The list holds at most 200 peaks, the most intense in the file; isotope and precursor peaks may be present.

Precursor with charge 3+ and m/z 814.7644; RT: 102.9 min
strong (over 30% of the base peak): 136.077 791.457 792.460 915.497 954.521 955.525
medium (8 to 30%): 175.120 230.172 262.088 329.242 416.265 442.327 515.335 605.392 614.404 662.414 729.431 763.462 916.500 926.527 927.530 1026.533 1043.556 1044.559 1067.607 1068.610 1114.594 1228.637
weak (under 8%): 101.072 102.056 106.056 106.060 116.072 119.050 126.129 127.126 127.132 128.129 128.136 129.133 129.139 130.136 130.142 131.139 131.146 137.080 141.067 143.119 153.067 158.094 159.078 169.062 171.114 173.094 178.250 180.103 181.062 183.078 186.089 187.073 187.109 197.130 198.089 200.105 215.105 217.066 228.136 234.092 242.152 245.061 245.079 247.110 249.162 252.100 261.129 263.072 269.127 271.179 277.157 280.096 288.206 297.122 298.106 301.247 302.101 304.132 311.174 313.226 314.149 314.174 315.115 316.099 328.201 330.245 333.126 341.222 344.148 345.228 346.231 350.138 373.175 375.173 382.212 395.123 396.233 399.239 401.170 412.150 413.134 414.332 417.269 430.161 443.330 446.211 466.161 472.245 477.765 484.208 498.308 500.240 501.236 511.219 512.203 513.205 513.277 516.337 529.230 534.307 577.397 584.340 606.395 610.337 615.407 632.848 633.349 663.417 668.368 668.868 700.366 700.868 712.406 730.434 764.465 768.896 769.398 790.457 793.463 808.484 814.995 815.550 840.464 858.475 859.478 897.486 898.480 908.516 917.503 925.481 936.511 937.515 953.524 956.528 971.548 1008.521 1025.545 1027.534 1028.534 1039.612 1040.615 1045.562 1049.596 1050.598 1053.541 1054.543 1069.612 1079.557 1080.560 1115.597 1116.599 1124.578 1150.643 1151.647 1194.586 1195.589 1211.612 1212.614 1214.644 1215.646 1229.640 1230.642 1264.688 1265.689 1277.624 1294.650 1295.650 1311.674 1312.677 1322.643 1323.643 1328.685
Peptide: (tmt)-VLYGEYLM(ox)NAQGEDVVAGIR
Match probability: 99%
Formula: C105[13C]4H173N26[15N]O34S | Monoisotopic mass: 2441.2464 Da | Matched intensity: 88% | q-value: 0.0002 | Organism: Desulfitobacterium hafniense
Peak assignments: b5 at 791.457, b6 at 954.521, y9 at 915.497, imm(Y) at 136.077, b5 iso1 at 792.460, b6 iso1 at 955.525, y6 at 614.404, b2 at 442.327, b7 at 1067.607, a5 at 763.462, b1 at 329.242, b4 at 662.414, a6 at 926.527, y9 iso1 at 916.500, y10 at 1043.556, b3 at 605.392, y10-NH3 at 1026.533, y1 at 175.120, y7 at 729.431, y4 at 416.265, y5 at 515.335, b7 iso1 at 1068.610, cleaved tag at 230.172, y11 at 1114.594, y12 at 1228.637, y10 iso1 at 1044.559, int(M(ox)N) at 262.088, a6 iso1 at 927.530, y3 at 345.228, y10-NH3 iso1 at 1027.534, a1 at 301.247, y6 iso1 at 615.407, y12 iso1 at 1229.640, y10-H2O at 1025.545, y8 at 858.475, y11 iso1 at 1115.597, y13-CH4SO at 1311.674, y1-NH3 at 158.094, a5 iso1 at 764.465, int(GED) at 302.101, y4-NH3 at 399.239, int(M(ox)NA) at 333.126, b4 iso1 at 663.417, b3 iso1 at 606.395, b6 iso2 at 956.528, y7 iso1 at 730.434, y12-NH3 at 1211.612, y3-NH3 at 328.201, int(GE) at 187.073, a7 at 1039.612, a3 at 577.397, reporter ion at 130.142, reporter ion at 130.136, reporter ion at 131.139, int(NA) at 186.089, b6-H2O at 936.511, b5 iso2 at 793.463, b2 iso1 at 443.330, y13-CH4SO iso1 at 1312.677, int(GEDV) at 401.170, reporter ion at 128.129, int(VA-CO) at 143.119, imm(Y) iso1 at 137.080, reporter ion at 127.132, b8-CH4SO at 1150.643, reporter ion at 129.133, y8 iso1 at 859.478, b8 at 1214.644, reporter ion at 129.139, y5 iso1 at 516.337, y2-NH3 at 271.179, a7 iso1 at 1040.615, b7-H2O at 1049.596, reporter ion at 127.126, reporter ion at 128.136, int(YGE) at 350.138, y12-NH3 iso1 at 1212.614, int(QGED) at 430.161, b7 iso2 at 1069.612, a2 at 414.332, int(LM(ox)) at 261.129, int(DV-CO) at 187.109, y2 at 288.206, y4 iso1 at 417.269, reporter ion at 131.146, int(LM(ox)N) at 375.173, b1 iso1 at 330.245, y9-H2O at 897.486, int(LY-CO) at 249.162, b9-CH4SO at 1264.688, imm(E) at 102.056, y9 iso2 at 917.503, b8 iso1 at 1215.646, reporter ion at 126.129, y8-H2O at 840.464, imm(Q) at 101.072, b8-CH4SO iso1 at 1151.647, int(VAG) at 228.136, y10 iso2 at 1045.562, int(VA) at 171.114, y5-NH3 at 498.308, int(GE-H2O) at 169.062, b6-H2O iso1 at 937.515, int(LY) at 277.157, y12 iso2 at 1230.642, b7-H2O iso1 at 1050.598, b9-CH4SO iso1 at 1265.689, y10-H2O++ at 513.277, y7-NH3 at 712.406, int(DV) at 215.105, int(ED) at 245.079, y3 iso1 at 346.231, int(AQ) at 200.105, int(DVV) at 314.174, int(NAQ) at 314.149, y11 iso2 at 1116.599, y10-NH3 iso2 at 1028.534, b9 at 1328.685, int(AGI) at 242.152, int(LM(ox)NA) at 446.211, int(YGEY) at 513.205, int(GE-CO) at 159.078, int(EDV) at 344.148, int(VAGI) at 341.222, int(M(ox)N-CO) at 234.092

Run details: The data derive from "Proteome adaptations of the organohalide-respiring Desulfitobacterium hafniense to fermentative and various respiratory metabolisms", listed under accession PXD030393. The sample was taken from Desulfitobacterium hafniense DCB-2. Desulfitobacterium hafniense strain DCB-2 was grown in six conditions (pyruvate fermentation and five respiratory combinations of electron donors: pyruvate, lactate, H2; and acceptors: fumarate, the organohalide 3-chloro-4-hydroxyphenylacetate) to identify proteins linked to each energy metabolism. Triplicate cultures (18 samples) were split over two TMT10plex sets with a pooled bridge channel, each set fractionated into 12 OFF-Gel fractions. Conditions of this sample: strain: DCB-2; material: cells; extract: OFF-Gel peptide fraction; fraction: 01. The protease used was trypsin. Acquisition: HCD on Orbitrap Fusion Lumos.